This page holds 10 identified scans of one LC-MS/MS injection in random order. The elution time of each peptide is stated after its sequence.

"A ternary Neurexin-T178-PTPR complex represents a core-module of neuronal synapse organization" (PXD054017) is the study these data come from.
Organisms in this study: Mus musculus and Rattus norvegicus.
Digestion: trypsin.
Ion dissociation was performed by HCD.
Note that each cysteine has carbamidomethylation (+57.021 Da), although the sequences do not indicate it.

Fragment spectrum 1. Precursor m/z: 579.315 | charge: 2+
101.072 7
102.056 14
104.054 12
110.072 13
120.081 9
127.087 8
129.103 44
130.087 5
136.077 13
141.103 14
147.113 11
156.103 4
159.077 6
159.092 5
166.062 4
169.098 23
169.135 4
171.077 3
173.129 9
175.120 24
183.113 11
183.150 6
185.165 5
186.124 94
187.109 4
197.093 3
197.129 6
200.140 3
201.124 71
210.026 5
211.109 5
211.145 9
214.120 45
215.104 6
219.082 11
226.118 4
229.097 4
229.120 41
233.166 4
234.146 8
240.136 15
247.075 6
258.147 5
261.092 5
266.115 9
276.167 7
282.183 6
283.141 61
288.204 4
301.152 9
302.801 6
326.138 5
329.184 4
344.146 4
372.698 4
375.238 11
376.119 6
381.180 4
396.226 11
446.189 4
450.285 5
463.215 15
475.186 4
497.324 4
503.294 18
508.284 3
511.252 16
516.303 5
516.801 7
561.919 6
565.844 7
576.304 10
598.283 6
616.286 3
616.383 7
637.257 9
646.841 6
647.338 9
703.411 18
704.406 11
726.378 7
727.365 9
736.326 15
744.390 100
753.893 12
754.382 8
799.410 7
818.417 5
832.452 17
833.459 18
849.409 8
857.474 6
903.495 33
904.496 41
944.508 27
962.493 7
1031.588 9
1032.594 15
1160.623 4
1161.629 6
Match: NVSIPALNDSK
Estimated confidence: almost certain, 99%
Close rivals: none
What each peak is: y1-H2O at 129.10 | y1-NH3 at 130.09 | y1 at 147.11 | a2 at 186.12 | b2-NH3 at 197.09 | b2 at 214.12 | y2 at 234.15 | int IPA at 282.18 | b3-H2O at 283.14 | b3 at 301.15 | y7++ at 372.70 | b4-H2O at 396.23 | y4-NH3 at 446.19 | y4 at 463.22 | int PALND at 511.25 | y5 at 576.30 | int PALNDS at 598.28 | y6 at 647.34 | y7-H2O at 726.38 | y7-NH3 at 727.37 | y7 at 744.39 | y8 at 857.47 | y9 at 944.51
Probably mixed in: VEVDMEKAESLQVTR, charge 3, m/z 578.63; its peaks: y1 at 175.12 | b2 at 229.12 | y2 at 276.17 | y3 at 375.24 | y4 at 503.29 | y5 at 616.38 | y6 at 703.41 | y7 at 832.45 | y8 at 903.50 | y9 at 1031.59 | y10 at 1160.62
Retention time: 44.6 min

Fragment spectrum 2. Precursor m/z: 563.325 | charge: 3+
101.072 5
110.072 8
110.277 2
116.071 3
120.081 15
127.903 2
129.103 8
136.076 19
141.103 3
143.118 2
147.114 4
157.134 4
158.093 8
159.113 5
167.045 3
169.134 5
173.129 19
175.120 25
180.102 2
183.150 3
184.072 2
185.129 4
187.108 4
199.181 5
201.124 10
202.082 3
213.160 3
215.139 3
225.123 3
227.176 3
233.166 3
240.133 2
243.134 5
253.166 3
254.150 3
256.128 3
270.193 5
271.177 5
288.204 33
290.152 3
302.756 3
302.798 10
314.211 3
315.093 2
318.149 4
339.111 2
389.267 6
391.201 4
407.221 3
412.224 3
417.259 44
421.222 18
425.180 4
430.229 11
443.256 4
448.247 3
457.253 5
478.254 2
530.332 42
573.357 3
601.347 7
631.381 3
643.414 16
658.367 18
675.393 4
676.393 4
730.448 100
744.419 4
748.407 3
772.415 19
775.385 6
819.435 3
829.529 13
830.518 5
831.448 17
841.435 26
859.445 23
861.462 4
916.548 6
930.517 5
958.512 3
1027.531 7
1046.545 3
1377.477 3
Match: RIFPSGNSVSILELR
Estimated confidence: almost certain, 99%
Close rivals: none
What each peak is: Imm-F at 120.08 | y1-NH3 at 158.09 | int SV-CO at 159.11 | int SI-CO at 173.13 | y1 at 175.12 | int NS-H2O at 184.07 | int SV at 187.11 | int IL-CO at 199.18 | int SI at 201.12 | int NS at 202.08 | int LE-CO at 215.14 | int LE-H2O at 225.12 | int IL at 227.18 | int LE at 243.13 | b2-NH3 at 253.17 | b2 at 270.19 | y2-NH3 at 271.18 | y2 at 288.20 | int SIL at 314.21 | a3 at 389.27 | b3 at 417.26 | b8-H2O++ at 421.22 | b8++ at 430.23 | y4 at 530.33 | a5 at 573.36 | b5 at 601.35 | y5 at 643.41 | b6 at 658.37 | y6 at 730.45 | a7 at 744.42 | b7 at 772.42 | a8 at 831.45 | b8-H2O at 841.44 | b8 at 859.45 | y8 at 916.55 | a9 at 930.52 | b9 at 958.51 | b10-H2O at 1027.53
Retention time: 59.1 min

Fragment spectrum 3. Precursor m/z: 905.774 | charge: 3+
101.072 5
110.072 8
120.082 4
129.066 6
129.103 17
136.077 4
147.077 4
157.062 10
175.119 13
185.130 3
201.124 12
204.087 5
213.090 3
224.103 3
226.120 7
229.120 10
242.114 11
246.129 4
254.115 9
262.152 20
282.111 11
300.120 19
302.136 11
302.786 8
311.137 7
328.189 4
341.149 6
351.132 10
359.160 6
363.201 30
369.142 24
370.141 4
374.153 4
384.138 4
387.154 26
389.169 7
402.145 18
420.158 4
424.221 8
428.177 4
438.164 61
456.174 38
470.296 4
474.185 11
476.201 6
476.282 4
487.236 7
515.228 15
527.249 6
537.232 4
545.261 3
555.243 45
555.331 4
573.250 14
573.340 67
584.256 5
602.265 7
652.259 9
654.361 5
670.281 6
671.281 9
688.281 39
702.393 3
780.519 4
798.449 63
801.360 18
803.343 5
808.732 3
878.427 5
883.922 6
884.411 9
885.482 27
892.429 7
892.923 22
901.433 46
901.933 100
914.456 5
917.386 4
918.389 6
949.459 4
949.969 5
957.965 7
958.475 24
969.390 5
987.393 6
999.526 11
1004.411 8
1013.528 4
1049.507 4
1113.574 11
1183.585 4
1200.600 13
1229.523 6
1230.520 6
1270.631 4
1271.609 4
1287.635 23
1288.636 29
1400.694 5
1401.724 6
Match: [-17.0265]-QTSSSVDIIPGSCISSNNSPQPLTSR
Estimated confidence: almost certain, 99%
Close rivals: none
What each peak is: Imm-Q at 101.07 | y1 at 175.12 | int IS at 201.12 | b2 at 213.09 | int PGS-H2O at 224.10 | int PQ at 226.12 | int DI at 229.12 | int PGS at 242.11 | y2 at 262.15 | b3-H2O at 282.11 | b3 at 300.12 | int SVD at 302.14 | int VDI at 328.19 | a4 at 359.16 | y3 at 363.20 | b4-H2O at 369.14 | b4 at 387.15 | int SSVD at 389.17 | int PGSC at 402.15 | b5-H2O at 456.17 | b5 at 474.19 | y4 at 476.28 | int PGSCI at 515.23 | a6 at 545.26 | b6-H2O at 555.24 | y5-H2O at 555.33 | b6 at 573.25 | y5 at 573.34 | int PGSCIS at 602.27 | b7 at 688.28 | y7 at 798.45 | b8 at 801.36 | y8 at 885.48 | y17-H2O++ at 892.43 | y17-NH3++ at 892.92 | y17++ at 901.43 | b9 at 914.46 | y18-NH3++ at 949.46 | y18-NH3++ 13C at 949.97 | y18++ at 957.97 | y9 at 999.53 | y10 at 1113.57 | y11-NH3 at 1183.59 | y11 at 1200.60 | y12 at 1287.64 | y12 13C at 1288.64
Retention time: 59.2 min

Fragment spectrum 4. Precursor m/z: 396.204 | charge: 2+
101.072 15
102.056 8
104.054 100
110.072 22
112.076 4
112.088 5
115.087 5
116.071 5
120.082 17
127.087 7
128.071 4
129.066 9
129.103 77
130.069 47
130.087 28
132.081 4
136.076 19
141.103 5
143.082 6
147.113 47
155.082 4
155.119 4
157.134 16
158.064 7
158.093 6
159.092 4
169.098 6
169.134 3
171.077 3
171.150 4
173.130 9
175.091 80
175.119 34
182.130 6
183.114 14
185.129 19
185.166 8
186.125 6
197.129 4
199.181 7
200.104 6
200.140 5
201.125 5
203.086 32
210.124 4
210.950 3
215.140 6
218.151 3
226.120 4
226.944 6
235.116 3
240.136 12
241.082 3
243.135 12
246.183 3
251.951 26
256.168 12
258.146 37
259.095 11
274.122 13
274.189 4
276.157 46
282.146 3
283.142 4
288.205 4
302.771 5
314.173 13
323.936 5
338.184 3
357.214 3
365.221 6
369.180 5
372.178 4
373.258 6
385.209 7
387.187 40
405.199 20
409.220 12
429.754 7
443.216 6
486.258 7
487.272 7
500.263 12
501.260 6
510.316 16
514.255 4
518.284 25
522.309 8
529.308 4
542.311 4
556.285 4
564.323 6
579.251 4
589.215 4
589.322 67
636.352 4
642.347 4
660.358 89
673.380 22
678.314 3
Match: MAALEEK
Estimated confidence: almost certain, 99%
Close rivals: none
What each peak is: Imm-E at 102.06 | Imm-M at 104.05 | int AA-CO at 115.09 | y1-H2O at 129.10 | y1-NH3 at 130.09 | int AA at 143.08 | y1 at 147.11 | int AL-CO at 157.13 | a2 at 175.09 | int AL at 185.13 | b2 at 203.09 | int LE-CO at 215.14 | int EE-H2O at 241.08 | int LE at 243.14 | int AAL at 256.17 | y2-H2O at 258.15 | int EE at 259.10 | b3 at 274.12 | y2 at 276.16 | int ALE at 314.17 | int LEE at 372.18 | int AALE at 385.21 | y3-H2O at 387.19 | y3 at 405.20 | int ALEE at 443.22 | y4-NH3 at 501.26 | y4 at 518.28 | y5 at 589.32 | y6-H2O at 642.35 | y6 at 660.36
Retention time: 24.0 min

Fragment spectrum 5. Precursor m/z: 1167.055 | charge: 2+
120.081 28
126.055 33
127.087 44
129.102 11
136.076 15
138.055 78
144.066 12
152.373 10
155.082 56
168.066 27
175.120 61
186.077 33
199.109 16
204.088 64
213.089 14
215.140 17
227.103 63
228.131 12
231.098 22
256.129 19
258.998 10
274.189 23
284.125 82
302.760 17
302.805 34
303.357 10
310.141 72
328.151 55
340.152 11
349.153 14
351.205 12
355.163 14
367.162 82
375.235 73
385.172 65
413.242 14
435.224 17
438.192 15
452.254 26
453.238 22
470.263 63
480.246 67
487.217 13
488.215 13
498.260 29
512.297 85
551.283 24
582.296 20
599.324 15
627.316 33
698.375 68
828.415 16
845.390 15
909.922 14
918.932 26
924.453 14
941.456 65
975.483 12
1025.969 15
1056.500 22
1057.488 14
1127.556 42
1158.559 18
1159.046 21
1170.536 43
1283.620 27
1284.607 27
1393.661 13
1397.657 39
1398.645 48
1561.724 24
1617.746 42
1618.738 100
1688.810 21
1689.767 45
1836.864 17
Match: GPETLFAGYNLNDNEWHTVR
Estimated confidence: almost certain, 99%
Close rivals: none
What each peak is: Imm-F at 120.08 | a2 at 127.09 | Imm-Y at 136.08 | b2 at 155.08 | y1 at 175.12 | int PE-CO at 199.11 | int ET-H2O at 213.09 | int TL at 215.14 | int PE at 227.10 | int ET at 231.10 | a3 at 256.13 | y2 at 274.19 | b3 at 284.13 | int PET-H2O at 310.14 | int PET at 328.15 | b4-H2O at 367.16 | y3 at 375.24 | b4 at 385.17 | a5 at 470.26 | b5-H2O at 480.25 | b5 at 498.26 | y4 at 512.30 | b6-H2O at 627.32 | y5 at 698.38 | y15-NH3++ at 909.92 | y7 at 941.46 | y8 at 1056.50 | prec-NH3++ at 1158.56 | y9 at 1170.54 | y10 at 1283.62 | y11 at 1397.66 | y13 at 1617.75
Retention time: 63.3 min

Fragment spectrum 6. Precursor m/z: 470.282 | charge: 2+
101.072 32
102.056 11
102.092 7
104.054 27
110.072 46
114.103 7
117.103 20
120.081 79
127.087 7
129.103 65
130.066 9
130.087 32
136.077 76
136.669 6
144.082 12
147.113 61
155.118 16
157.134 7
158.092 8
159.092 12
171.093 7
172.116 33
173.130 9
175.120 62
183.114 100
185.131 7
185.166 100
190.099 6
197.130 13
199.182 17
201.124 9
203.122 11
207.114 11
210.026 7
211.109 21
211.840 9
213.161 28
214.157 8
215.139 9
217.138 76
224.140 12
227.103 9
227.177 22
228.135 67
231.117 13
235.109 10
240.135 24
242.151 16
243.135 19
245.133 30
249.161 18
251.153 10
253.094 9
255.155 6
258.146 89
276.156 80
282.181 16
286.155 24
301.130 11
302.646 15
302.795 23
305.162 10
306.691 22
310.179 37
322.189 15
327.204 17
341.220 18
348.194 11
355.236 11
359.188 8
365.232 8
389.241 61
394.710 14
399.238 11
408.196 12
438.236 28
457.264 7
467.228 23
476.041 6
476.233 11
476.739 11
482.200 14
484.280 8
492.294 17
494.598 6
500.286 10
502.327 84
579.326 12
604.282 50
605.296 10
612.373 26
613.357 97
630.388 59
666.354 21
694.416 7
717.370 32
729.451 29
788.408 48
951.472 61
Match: [-17.0265]-QVVQLIEK
Estimated confidence: almost certain, 99%
Close rivals: none
What each peak is: Imm-Q at 101.07 | Imm-E at 102.06 | y1-H2O at 129.10 | y1-NH3 at 130.09 | y1 at 147.11 | a2 at 183.11 | b2 at 211.11 | y2-H2O at 258.15 | y2 at 276.16 | a3 at 282.18 | y5-H2O++ at 306.69 | b3 at 310.18 | int VVQ at 327.20 | int VQL at 341.22 | int QLI at 355.24 | y6++ at 365.23 | y3 at 389.24 | b4 at 438.24 | int QLIE at 484.28 | y4 at 502.33 | y5-H2O at 612.37 | y5-NH3 at 613.36 | y5 at 630.39 | y6 at 729.45
Retention time: 57.2 min

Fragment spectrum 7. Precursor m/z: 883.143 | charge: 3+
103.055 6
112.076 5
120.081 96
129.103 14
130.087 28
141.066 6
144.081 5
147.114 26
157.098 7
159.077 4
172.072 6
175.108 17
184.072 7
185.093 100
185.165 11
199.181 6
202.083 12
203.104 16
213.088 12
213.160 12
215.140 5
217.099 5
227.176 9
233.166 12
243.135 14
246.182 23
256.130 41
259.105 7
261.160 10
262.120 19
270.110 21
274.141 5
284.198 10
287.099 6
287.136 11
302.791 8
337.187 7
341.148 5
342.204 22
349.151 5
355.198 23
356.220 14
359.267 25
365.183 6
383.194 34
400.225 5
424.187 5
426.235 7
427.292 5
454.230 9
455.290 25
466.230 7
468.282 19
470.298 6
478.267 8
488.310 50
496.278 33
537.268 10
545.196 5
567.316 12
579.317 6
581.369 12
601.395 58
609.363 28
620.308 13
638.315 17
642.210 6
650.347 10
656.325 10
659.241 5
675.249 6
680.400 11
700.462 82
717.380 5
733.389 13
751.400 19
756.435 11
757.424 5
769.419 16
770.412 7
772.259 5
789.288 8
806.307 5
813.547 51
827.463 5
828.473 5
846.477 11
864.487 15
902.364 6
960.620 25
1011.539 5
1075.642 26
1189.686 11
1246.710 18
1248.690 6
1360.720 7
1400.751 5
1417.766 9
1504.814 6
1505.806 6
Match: TTAPDGLLLFNSGNGNDFIVIELVK
Estimated confidence: almost certain, 99%
Close rivals: none
What each peak is: Imm-F at 120.08 | y1-H2O at 129.10 | y1-NH3 at 130.09 | y1 at 147.11 | int GN at 172.07 | a2 at 175.11 | int NS-H2O at 184.07 | b2-H2O at 185.09 | int IV-CO at 185.17 | int LL-CO at 199.18 | int NS at 202.08 | b2 at 203.10 | int PD at 213.09 | int IV at 213.16 | int IE-CO at 215.14 | int LL at 227.18 | int LF-CO at 233.17 | int IE at 243.14 | y2 at 246.18 | b3-H2O at 256.13 | int NSG at 259.11 | int LF at 261.16 | int FN at 262.12 | int PDG at 270.11 | b3 at 274.14 | int GLL at 284.20 | int GND at 287.10 | int APDG at 341.15 | int VIE at 342.20 | int FNS at 349.15 | int IEL at 356.22 | y3 at 359.27 | int PDGL at 383.19 | int IVIE at 455.29 | y4-H2O at 470.30 | y4 at 488.31 | int PDGLL at 496.28 | y5 at 601.40 | int PDGLLL at 609.36 | b7-H2O at 638.32 | b7 at 656.33 | y6 at 700.46 | b8-H2O at 751.40 | b8 at 769.42 | y7 at 813.55 | b9-H2O at 864.49 | y8 at 960.62 | y9 at 1075.64 | y10 at 1189.69 | y11 at 1246.71 | y13-NH3 at 1400.75 | y13 at 1417.77 | y14 at 1504.81 | y14 13C at 1505.81
Retention time: 76.2 min

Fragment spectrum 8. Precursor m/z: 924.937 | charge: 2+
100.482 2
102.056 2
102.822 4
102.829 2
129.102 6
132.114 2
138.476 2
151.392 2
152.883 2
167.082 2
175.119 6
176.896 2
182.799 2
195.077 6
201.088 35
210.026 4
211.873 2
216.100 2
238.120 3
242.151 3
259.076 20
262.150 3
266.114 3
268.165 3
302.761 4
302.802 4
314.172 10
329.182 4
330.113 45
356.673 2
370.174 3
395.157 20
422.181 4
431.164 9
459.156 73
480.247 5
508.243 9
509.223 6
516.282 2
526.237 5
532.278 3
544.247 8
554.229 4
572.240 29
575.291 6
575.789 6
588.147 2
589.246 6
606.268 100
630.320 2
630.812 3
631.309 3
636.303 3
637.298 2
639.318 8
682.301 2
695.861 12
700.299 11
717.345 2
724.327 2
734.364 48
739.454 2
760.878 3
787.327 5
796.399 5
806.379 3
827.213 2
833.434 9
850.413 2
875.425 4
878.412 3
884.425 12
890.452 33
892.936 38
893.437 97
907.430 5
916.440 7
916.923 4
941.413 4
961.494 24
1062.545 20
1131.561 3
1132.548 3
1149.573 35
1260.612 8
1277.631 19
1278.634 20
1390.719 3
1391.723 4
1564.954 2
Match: [-17.0265]-QM[+15.9949]AEIQSTAGVKPSCSR
Estimated confidence: almost certain, 99%
Close rivals: none
What each peak is: Imm-E at 102.06 | y1 at 175.12 | b2-CH4SO at 195.08 | int AE at 201.09 | int QS at 216.10 | int IQ at 242.15 | b2 at 259.08 | y2 at 262.15 | b3-CH4SO at 266.11 | int AEI at 314.17 | int IQS at 329.18 | b3 at 330.11 | b4-CH4SO at 395.16 | y3 at 422.18 | a4 at 431.16 | b4 at 459.16 | b5-CH4SO at 508.24 | a5 at 544.25 | b5-H2O at 554.23 | b5 at 572.24 | y11++ at 575.29 | y11++ 13C at 575.79 | y5-NH3 at 589.25 | y5 at 606.27 | y12-H2O++ at 630.32 | y12-NH3++ at 630.81 | y12-NH3++ 13C at 631.31 | b6-CH4SO at 636.30 | y12++ at 639.32 | y13++ at 695.86 | b6 at 700.30 | y6-NH3 at 717.35 | y6 at 734.36 | b7 at 787.33 | y7 at 833.43 | y8 at 890.45 | prec-CH4SO++ at 892.94 | b9-H2O at 941.41 | y9 at 961.49 | y10 at 1062.55 | y11-H2O at 1131.56 | y11-NH3 at 1132.55 | y11 at 1149.57 | y12-NH3 at 1260.61 | y12 at 1277.63 | y12 13C at 1278.63 | y13 at 1390.72 | y13 13C at 1391.72
Retention time: 33.2 min

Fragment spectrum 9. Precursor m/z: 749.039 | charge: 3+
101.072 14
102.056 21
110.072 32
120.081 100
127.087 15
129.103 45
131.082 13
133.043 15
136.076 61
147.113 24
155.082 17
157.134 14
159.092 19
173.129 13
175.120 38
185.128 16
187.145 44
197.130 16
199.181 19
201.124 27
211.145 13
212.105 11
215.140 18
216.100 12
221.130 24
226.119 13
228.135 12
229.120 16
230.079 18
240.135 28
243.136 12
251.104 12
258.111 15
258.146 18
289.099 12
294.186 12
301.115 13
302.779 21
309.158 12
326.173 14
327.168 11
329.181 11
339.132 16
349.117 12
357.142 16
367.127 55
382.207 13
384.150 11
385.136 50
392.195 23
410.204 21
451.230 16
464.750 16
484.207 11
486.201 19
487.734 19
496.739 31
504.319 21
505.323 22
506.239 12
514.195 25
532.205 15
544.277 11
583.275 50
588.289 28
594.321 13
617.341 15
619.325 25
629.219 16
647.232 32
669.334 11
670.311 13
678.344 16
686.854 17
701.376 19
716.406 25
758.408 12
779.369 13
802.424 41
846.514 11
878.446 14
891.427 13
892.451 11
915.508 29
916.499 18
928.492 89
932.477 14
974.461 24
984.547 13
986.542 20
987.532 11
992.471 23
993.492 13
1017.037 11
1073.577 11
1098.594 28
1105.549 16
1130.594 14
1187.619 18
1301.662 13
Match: [-17.0265]-QDGTFDLIANGGSALTLHFER
Estimated confidence: almost certain, 99%
Close rivals: none
What each peak is: Imm-Q at 101.07 | Imm-E at 102.06 | Imm-H at 110.07 | Imm-F at 120.08 | y1 at 175.12 | int GSA at 216.10 | y3++ at 226.12 | int GSAL at 329.18 | a4 at 357.14 | b4-H2O at 367.13 | b4 at 385.14 | y3 at 451.23 | b5-H2O at 514.20 | b5 at 532.21 | y4 at 588.29 | b6-H2O at 629.22 | b6 at 647.23 | y13-NH3++ at 678.34 | y13++ at 686.85 | y5 at 701.38 | y6 at 802.42 | y7 at 915.51 | y8 at 986.54 | y9 at 1073.58 | y10 at 1130.59 | y11 at 1187.62 | y12 at 1301.66
Retention time: 72.0 min

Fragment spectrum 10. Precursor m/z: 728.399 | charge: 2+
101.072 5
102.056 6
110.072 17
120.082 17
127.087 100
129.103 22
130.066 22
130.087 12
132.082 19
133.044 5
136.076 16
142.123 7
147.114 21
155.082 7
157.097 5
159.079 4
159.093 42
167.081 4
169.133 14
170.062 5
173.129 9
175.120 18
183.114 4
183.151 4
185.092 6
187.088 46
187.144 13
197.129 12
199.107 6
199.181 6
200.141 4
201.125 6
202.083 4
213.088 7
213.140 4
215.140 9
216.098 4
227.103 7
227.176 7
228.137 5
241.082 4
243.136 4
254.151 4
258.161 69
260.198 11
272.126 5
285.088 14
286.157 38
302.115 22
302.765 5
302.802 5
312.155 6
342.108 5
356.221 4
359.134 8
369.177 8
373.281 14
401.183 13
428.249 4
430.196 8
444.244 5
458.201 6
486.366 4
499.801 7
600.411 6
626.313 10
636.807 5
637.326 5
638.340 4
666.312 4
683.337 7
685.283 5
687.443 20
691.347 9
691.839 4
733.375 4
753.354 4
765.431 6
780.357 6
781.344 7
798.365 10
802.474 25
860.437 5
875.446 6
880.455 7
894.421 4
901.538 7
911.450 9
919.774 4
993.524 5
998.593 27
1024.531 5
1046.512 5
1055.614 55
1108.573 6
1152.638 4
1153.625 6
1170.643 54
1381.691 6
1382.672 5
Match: VWDGPVDSNILLK
Estimated confidence: almost certain, 99%
Close rivals: none
What each peak is: y1-H2O at 129.10 | y1-NH3 at 130.09 | y1 at 147.11 | Imm-W at 159.09 | int GPV at 254.15 | a2 at 258.16 | y2 at 260.20 | b2 at 286.16 | int PVD at 312.16 | int WDG at 359.13 | int DGPV at 369.18 | y3 at 373.28 | b3 at 401.18 | int SNIL at 428.25 | int DSNI at 430.20 | b4 at 458.20 | y4 at 486.37 | y9++ at 499.80 | y5 at 600.41 | int PVDSNI at 626.31 | y6 at 687.44 | y7 at 802.47 | y8 at 901.54 | y9 at 998.59 | y10 at 1055.61 | y11-H2O at 1152.64 | y11-NH3 at 1153.63 | y11 at 1170.64
Retention time: 61.5 min